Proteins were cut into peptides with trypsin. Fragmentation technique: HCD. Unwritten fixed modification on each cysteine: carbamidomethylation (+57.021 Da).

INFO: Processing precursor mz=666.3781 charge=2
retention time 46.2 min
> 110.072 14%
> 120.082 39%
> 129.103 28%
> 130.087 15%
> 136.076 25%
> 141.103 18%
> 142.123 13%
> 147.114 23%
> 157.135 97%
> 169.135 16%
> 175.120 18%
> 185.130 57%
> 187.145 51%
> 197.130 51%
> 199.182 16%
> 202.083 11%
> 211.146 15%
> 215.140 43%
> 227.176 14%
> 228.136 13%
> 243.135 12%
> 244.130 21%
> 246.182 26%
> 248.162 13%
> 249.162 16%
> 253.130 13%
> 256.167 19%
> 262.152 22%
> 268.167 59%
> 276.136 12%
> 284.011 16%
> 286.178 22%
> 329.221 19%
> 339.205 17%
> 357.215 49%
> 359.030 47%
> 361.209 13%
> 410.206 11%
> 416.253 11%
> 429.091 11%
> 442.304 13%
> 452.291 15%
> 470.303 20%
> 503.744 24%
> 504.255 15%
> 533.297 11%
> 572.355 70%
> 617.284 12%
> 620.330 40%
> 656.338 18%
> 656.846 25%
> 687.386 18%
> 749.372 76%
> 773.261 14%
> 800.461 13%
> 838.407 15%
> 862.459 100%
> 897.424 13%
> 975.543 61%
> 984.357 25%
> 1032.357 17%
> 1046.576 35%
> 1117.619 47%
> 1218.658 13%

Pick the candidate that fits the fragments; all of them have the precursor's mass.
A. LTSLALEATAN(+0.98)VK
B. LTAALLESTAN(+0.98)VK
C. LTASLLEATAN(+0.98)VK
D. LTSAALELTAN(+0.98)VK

Answer: B

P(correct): 99%
Fragment assignments:
ion	m/z
y(1)-H2O	129.10
y(1)-NH3	130.09
y(1)	147.11
AL-CO internal	157.14
AL internal	185.13
a(2)	187.15
b(2)-H2O	197.13
LL-CO internal	199.18
b(2)	215.14
LL internal	227.18
LE internal	243.14
TAA internal	244.13
y(2)	246.18
AAL internal	256.17
b(3)-H2O	268.17
b(3)	286.18
a(4)	329.22
b(4)-H2O	339.21
b(4)	357.22
y(3)	361.21
a(5)	442.30
b(5)-H2O	452.29
b(5)	470.30
y(5)	533.30
y(6)	620.33
y(7)	749.37
y(8)	862.46
y(9)	975.54
y(10)	1046.58
y(11)	1117.62
y(12)	1218.66